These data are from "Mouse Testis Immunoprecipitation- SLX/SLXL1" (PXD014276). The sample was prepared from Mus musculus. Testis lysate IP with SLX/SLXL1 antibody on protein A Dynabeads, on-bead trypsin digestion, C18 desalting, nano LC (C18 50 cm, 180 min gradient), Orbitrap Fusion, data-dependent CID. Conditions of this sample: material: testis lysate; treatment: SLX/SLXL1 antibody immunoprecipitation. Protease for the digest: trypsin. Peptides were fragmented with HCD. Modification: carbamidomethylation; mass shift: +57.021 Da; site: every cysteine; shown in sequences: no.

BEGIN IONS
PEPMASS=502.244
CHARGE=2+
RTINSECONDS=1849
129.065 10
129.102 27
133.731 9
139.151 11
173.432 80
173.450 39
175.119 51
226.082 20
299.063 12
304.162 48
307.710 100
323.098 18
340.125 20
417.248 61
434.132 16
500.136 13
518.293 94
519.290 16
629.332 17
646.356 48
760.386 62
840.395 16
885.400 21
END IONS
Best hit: ENNQTLER (99%)
Mods: none
Chemical formula: C39H66N14O17
Taxon: Mus musculus
Neutral mass: 1002.473 Da
Order not shown by the fragments: E1-N2
Marked peaks:
m/z 175.119: y1
m/z 304.162: y2
m/z 417.248: y3
m/z 518.293: y4
m/z 646.356: y5
m/z 760.386: y6
m/z 629.332: y5-NH3
m/z 226.082: b2-H2O
m/z 340.125: b3-H2O